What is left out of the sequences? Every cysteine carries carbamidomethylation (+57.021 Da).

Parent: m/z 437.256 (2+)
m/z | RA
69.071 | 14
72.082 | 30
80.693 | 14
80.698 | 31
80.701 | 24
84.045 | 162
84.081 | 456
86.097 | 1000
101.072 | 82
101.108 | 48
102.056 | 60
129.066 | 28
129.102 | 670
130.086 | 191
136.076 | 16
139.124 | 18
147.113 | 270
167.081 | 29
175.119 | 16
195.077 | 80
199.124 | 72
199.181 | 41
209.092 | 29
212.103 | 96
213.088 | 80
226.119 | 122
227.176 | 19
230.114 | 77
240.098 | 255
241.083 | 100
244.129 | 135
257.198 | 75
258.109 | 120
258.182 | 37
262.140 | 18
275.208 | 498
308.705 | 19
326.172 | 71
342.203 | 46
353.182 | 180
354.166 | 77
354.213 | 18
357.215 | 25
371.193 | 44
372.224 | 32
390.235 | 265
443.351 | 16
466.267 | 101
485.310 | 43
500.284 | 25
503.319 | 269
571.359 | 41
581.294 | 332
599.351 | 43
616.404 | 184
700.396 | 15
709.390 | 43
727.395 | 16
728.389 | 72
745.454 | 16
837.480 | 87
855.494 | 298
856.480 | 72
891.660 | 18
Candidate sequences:
1. QEIIDKK [almost certain, 99%]
Calculated monoisotopic mass: 872.4967 Da | Intensity explained: 80% | Backbone bonds with an ion: 5 of 6 | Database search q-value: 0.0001 | Protein match: Protein RecA (recA, A0A0B7H0C5) | Protein positions: 295-301 | Measured neutral mass: 872.497 Da
Interpreted peaks: 86.097: imm L/I, 129.102: y1-H2O+, 275.208: y2+, 84.081: imm K-NH3, 581.294: b5-H2O+, 147.113: y1+, 503.319: y4+, 390.235: y3+, 240.098: b2-H2O+, 130.086: y1-NH3+, 616.404: y5+, 353.182: b3-H2O+, 84.045: imm E-H2O, 244.129: internal DK, 258.109: b2+, 466.267: b4-H2O+, 241.083: b2-NH3+, 101.072: a1+, 354.166: b3-NH3+, 230.114: a2+, 257.198: y2-H2O+, 102.056: imm E, 101.108: imm K, 342.203: internal IID, 371.193: b3+, 709.390: b6-H2O+, 485.310: y4-H2O+, 199.181: internal II-CO, 258.182: y2-NH3+, 372.224: y3-H2O+, 357.215: internal IDK, 308.705: y5++, 227.176: internal II, 727.395: b6+

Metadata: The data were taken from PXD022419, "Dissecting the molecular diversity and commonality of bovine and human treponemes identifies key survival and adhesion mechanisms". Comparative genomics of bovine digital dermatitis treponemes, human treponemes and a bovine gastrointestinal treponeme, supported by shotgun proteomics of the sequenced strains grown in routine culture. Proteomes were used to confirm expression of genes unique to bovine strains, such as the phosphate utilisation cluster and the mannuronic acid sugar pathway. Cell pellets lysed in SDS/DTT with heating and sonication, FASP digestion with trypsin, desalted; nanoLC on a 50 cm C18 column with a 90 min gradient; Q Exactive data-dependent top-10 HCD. The sample: organism: Treponema phagedenis; material: cell pellet. Cleaved with trypsin. Mass spectrometer used: Q Exactive.